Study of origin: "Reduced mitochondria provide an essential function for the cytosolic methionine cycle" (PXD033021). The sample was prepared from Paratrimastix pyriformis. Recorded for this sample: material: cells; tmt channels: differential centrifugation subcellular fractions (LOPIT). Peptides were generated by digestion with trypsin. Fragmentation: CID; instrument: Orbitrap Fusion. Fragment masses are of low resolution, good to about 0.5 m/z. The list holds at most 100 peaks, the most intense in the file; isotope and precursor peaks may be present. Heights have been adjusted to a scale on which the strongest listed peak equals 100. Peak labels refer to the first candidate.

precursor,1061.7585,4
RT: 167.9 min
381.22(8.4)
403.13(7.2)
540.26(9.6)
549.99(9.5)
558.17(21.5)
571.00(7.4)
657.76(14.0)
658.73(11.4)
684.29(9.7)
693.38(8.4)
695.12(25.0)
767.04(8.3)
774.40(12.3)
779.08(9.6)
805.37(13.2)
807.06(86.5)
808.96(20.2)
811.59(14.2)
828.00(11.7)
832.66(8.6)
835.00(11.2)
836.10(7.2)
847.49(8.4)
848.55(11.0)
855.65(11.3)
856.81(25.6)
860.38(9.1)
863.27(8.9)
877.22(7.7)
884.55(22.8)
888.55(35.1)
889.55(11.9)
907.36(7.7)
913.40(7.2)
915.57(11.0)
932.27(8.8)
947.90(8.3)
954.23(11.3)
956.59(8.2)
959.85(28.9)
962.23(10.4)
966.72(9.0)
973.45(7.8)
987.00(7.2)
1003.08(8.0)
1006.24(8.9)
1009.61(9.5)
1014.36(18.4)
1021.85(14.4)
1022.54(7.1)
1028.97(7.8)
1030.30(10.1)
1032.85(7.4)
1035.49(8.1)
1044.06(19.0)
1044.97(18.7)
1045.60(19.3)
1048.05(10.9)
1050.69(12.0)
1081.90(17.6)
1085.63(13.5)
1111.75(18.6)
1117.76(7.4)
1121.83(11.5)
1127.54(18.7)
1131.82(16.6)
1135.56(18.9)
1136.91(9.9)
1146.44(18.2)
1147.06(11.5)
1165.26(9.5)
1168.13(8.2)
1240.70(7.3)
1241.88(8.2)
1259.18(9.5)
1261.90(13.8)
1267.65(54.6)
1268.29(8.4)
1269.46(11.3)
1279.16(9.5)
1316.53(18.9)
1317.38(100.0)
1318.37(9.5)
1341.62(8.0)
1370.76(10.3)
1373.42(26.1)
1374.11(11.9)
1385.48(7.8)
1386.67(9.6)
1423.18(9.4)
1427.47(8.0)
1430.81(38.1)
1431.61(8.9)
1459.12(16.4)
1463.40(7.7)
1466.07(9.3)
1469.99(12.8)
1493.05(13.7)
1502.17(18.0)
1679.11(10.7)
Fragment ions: 1085.63 -> y9, 1316.53 -> y22^2+, 1373.42 -> y23^2+ +L, 1466.07 -> y25^2+ +AN, 774.40 -> b5, 888.55 -> b6 +N, 1385.48 -> b11, 1502.17 -> b25^2+, 807.06 -> y20^3+ or b13^2+, 889.55 -> b6 13C
Leading candidate: [TMT6plex]-SLEQSNPEEAANLVNQAIEVYETEDRDVFSEDAFR (90%)
Cleavages seen: 8 of 34; Protein match: Inositol 5-phosphatase 1 (PAPYR_5966, A0ABQ8UG99); Measured neutral mass: 4243.005 Da